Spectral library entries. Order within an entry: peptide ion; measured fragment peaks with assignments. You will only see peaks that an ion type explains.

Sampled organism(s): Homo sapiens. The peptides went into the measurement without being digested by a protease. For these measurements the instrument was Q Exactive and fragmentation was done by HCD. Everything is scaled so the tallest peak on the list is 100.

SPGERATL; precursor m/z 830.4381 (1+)
112.087; 3 [imm. R-17],
371.156; 9 [b(4)],
460.289; 28 [y(4)],
499.262; 5 [a(5)],
510.230; 11 [b(5)-17],
527.257; 47 [b(5)],
570.297; 7 [a(6)],
581.268; 17 [b(6)-17],
589.327; 5 [y(5)],
598.293; 13 [b(6)],
646.351; 22 [y(6)],
682.314; 12 [b(7)-17],
699.343; 20 [b(7)],
726.378; 4 [y(7)-17],
743.403; 5 [y(7)],
812.425; 100 [prec-18],
813.411; 86 [prec-17]
Match confidence: 0.99

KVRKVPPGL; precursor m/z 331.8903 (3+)
112.087; 7 [imm. R-17],
132.102; 100 [y(1)],
189.123; 21 [y(2)],
297.216; 9 [b(5)-18^2],
346.234; 22 [b(6)-17^2],
354.747; 30 [b(6)^2],
403.274; 7 [b(7)^2],
423.271; 21 [b(8)-17^2],
431.785; 47 [b(8)^2],
611.436; 6 [b(5)]
Match confidence: 0.99